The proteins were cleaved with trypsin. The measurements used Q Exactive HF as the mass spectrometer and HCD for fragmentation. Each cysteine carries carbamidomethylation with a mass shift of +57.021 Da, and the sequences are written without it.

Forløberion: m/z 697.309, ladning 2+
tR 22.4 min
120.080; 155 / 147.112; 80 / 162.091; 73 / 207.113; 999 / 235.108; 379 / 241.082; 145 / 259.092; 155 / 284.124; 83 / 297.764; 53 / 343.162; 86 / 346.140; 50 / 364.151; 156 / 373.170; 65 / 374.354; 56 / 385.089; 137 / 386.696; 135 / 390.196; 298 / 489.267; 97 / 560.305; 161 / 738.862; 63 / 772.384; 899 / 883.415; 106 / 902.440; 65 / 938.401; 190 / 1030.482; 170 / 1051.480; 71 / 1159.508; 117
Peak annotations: 120.080 = imm(F), 147.112 = y1, 207.113 = a2, 235.108 = b2, 241.082 = int. EE-H2O, 259.092 = int. EE, 284.124 = int. PDA, 343.162 = int. VNE, 346.140 = b3-H2O, 364.151 = b3, 373.170 = y3-NH3, 386.696 = y7++, 390.196 = y3, 489.267 = y4, 560.305 = y5, 772.384 = y7, 883.415 = y8-H2O, 1030.482 = y9, 1159.508 = y10
Peptide call: SFEEEPDAVNEK
Match confidence: 99%
Modifications: none
Chemical formula: C59H88N14O25
Calculated monoisotopic mass: 1392.6045 Da
Bonds covered: 7 of 11
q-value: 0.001
Residues the ladder does not order: S1-F2, P6-D7, N10-E11